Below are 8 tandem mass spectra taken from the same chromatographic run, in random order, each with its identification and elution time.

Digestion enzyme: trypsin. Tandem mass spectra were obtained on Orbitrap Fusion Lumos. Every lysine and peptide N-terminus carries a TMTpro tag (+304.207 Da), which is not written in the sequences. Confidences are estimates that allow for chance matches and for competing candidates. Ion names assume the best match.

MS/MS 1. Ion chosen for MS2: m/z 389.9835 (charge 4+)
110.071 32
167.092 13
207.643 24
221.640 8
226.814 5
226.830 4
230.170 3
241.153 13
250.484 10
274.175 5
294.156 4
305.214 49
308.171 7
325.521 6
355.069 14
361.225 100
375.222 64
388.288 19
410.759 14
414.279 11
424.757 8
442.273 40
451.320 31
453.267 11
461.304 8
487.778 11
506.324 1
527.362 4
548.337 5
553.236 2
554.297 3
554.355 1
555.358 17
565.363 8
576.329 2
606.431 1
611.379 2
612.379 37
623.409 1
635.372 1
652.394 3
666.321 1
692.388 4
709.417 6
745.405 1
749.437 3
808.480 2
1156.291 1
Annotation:
110.071	H immonium
221.640	b1^2
250.484	b4^3
294.156	int. GHV
305.214	tag ion
308.171	int. IGH
375.222	b4^2
414.279	a1
424.757	b5^2
442.273	b1
451.320	y1
453.267	b6^2
487.778	b7-H2O^2
527.362	a2
548.337	y2-NH3
555.358	b2
565.363	y2
612.379	b3
635.372	y3-NH3
652.394	y3
692.388	y4-NH3
709.417	y4
749.437	b4
808.480	y5
First choice: HIGHVGSNK
P(correct): 99%
Elution time: 31.7 minutes

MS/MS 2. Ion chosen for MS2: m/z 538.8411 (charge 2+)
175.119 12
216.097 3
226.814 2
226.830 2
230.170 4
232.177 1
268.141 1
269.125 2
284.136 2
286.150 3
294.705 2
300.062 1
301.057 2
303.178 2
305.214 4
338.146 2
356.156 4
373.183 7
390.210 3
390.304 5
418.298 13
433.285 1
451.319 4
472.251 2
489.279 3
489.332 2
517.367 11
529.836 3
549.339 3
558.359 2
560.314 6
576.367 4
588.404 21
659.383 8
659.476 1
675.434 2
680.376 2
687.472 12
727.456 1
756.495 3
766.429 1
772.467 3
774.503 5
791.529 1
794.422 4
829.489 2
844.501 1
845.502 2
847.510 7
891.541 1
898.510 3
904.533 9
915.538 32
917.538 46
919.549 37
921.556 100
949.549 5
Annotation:
175.119	y1
286.150	y2-NH3
303.178	y2
305.214	tag ion
373.183	y3-NH3
390.210	y3
390.304	a1
418.298	b1
472.251	y4-NH3
489.279	y4
517.367	b2
529.836	parent-H2O^2
560.314	y5
588.404	b3
659.383	y6
659.476	a4
687.472	b4
756.495	b5-H2O
774.503	b5
First choice: LVAVSQR
P(correct): 99%
Elution time: 47.9 minutes

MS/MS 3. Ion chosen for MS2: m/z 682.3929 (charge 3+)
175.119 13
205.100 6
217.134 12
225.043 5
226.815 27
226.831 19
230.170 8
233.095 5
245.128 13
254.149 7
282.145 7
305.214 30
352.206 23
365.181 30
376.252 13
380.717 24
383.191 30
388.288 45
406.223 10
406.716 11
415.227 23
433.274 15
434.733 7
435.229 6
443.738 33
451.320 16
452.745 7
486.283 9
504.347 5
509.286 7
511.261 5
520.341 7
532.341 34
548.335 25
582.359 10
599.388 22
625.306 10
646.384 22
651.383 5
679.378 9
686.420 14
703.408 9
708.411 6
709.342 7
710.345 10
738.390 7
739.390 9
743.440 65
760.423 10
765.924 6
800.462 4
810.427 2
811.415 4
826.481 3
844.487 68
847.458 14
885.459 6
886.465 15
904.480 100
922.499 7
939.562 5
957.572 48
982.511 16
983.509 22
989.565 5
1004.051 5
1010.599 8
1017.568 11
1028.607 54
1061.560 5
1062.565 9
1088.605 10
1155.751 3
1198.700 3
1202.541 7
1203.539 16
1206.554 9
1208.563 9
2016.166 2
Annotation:
175.119	y1
305.214	tag ion
376.252	b1
433.274	b2
504.347	a3
532.341	b3
582.359	y5-NH3
599.388	y5
646.384	b4
686.420	y6
703.408	b5
743.440	y7
760.423	b6
826.481	y8-H2O
844.487	y8
847.458	b7
886.465	b8-H2O
904.480	b8
939.562	y9-H2O
957.572	y9
989.565	a9
1010.599	y10-H2O
1017.568	b9
1028.607	y10
1088.605	b10
First choice: AGVNGGSGIALTGSPITLR
P(correct): 99%
Elution time: 72.2 minutes

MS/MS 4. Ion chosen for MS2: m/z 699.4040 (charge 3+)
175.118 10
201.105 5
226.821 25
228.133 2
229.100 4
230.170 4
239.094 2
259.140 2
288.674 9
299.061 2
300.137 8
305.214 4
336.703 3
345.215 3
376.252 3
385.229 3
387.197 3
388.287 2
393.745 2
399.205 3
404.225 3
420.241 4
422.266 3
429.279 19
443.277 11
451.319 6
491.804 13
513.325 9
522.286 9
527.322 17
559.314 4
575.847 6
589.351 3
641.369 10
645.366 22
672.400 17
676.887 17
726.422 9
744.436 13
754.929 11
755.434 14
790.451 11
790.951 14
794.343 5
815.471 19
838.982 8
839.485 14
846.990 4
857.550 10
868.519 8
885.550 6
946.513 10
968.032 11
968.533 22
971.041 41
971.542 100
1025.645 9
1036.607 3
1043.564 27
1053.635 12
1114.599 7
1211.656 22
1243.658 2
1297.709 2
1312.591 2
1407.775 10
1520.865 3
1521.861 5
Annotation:
175.118	y1
201.105	int. PM-CO
228.133	int. AVG
229.100	int. PM
259.140	y2-NH3
288.674	b2^2
300.137	int. APM
305.214	tag ion
336.703	b3-NH3^2
345.215	b3^2
385.229	b4-NH3^2
387.197	y3-NH3
393.745	b4^2
399.205	int. PMAV
404.225	y3
420.241	b1
443.277	b5^2
491.804	b6^2
522.286	y10^2
527.322	b7^2
559.314	b2-NH3
575.847	b8^2
641.369	b9^2
645.366	y6
672.400	b3-NH3
676.887	b10^2
726.422	b11^2
744.436	y7
754.929	b12^2
755.434	b12^2 M+1
790.451	b13^2
790.951	b13^2 M+1
815.471	y8
838.982	y16^2
839.485	y16^2 M+1
846.990	b14^2
857.550	a5
868.519	b5-NH3
885.550	b5
946.513	y9
1025.645	a7
1036.607	b7-NH3
1043.564	y10
1053.635	b7
1114.599	y11
1211.656	y12
1407.775	y14
1520.865	y15
1521.861	y15 M+1
First choice: DRLPVPAPMAVGAIQTR
P(correct): 99%
Elution time: 70.3 minutes

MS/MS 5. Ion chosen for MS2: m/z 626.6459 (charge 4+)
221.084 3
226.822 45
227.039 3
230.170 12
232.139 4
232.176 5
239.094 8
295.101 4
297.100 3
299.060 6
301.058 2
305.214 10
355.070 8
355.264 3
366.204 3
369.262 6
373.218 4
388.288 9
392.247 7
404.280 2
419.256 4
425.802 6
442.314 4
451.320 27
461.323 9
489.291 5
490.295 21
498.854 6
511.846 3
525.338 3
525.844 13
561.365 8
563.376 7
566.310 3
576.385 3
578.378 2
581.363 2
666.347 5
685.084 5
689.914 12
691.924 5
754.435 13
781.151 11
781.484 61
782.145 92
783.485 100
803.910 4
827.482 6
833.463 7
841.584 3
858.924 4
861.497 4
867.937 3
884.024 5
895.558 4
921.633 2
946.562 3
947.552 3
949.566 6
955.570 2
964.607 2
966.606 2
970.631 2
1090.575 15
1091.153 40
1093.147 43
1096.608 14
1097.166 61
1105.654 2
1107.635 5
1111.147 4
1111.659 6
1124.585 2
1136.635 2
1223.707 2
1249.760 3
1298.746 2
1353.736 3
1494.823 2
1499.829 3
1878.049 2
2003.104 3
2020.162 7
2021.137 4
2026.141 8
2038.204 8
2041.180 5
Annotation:
305.214	tag ion
369.262	b1^2
425.802	b2^2
442.314	y2^2
451.320	y1
461.323	b3^2
498.854	y3^2
525.844	b4^2
561.365	b5^2
563.376	y4^2
685.084	b10^3
689.914	b7^2
691.924	y6^2
754.435	b8^2
827.482	y9^2
884.024	y10^2
921.633	b3
1249.760	b6
First choice: KLAEAQEELKK
P(correct): 99%
Elution time: 59.2 minutes

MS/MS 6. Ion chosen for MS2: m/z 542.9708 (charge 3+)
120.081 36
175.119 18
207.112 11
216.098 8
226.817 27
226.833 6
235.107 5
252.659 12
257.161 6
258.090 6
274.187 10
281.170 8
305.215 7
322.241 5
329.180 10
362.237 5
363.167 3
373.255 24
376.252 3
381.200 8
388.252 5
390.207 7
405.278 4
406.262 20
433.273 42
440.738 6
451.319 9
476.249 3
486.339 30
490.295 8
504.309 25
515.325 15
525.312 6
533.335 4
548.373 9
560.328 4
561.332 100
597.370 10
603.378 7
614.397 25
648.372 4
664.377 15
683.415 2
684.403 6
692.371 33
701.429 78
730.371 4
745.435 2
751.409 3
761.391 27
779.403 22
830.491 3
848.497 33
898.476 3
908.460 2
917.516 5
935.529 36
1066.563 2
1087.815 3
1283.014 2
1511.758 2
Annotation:
120.081	F immonium
175.119	y1
207.112	int. SF-CO
216.098	int. SQ
235.107	int. SF
257.161	y2-NH3
274.187	y2
305.215	tag ion
329.180	int. SQL
363.167	int. FSQ
373.255	y3
405.278	a1
433.273	b1
476.249	int. FSQL
486.339	y4
504.309	b2
533.335	a3
561.332	b3
597.370	y5-NH3
614.397	y5
664.377	a4
683.415	y6-H2O
684.403	y6-NH3
692.371	b4
701.429	y6
751.409	a5
761.391	b5-H2O
779.403	b5
830.491	y7-H2O
848.497	y7
908.460	b6-H2O
917.516	y8-H2O
935.529	y8
1066.563	y9
First choice: QAGMSFSQLVVR
P(correct): 99%
Elution time: 72.0 minutes

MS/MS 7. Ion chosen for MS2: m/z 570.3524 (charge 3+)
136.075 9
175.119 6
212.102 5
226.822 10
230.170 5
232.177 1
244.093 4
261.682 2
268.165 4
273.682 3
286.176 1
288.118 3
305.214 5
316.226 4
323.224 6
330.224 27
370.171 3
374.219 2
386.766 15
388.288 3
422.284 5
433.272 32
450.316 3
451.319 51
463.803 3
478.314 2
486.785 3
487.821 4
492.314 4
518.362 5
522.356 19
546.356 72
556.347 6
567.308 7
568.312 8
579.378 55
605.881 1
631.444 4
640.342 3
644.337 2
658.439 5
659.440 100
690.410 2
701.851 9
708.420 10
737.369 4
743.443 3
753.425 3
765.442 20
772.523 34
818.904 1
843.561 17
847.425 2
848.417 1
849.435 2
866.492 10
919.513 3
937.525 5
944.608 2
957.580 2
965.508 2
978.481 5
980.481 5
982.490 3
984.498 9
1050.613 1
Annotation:
244.093	int. GEG
261.682	y2^2
268.165	int. IAT-H2O
286.176	int. IAT
288.118	int. TGE
305.214	tag ion
374.219	y5-H2O^2
433.272	b1
451.319	y1
518.362	a2
522.356	y2
546.356	b2
579.378	y3
631.444	a3
659.440	b3
690.410	y4-H2O
708.420	y4
765.442	y5
772.523	b4
843.561	b5
866.492	y6
919.513	y7-H2O
937.525	y7
944.608	b6
1050.613	y8
First choice: QIIIATGEGAK
P(correct): 99%
Elution time: 62.4 minutes

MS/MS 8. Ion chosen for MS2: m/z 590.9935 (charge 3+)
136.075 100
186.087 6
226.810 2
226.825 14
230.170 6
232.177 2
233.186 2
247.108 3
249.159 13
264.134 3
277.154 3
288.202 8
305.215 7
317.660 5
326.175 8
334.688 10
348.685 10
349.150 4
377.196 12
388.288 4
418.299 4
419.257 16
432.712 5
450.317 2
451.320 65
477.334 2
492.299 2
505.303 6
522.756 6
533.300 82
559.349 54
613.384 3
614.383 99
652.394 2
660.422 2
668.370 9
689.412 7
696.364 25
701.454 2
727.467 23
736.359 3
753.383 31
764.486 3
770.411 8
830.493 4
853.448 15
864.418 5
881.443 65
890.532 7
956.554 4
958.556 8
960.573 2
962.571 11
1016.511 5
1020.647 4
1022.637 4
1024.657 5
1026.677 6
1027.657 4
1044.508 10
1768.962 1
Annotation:
136.075	Y immonium
186.087	int. GQ
249.159	int. YL-CO
277.154	int. YL
305.215	tag ion
349.150	int. YGQ
419.257	b1
451.320	y1
505.303	a2
533.300	b2
614.383	y2
668.370	a3
696.364	b3
727.467	y3
736.359	b4-NH3
753.383	b4
853.448	a5
864.418	b5-NH3
881.443	b5
890.532	y4
1016.511	a6
1044.508	b6
First choice: NNYGQYLYK
P(correct): 99%
Elution time: 61.6 minutes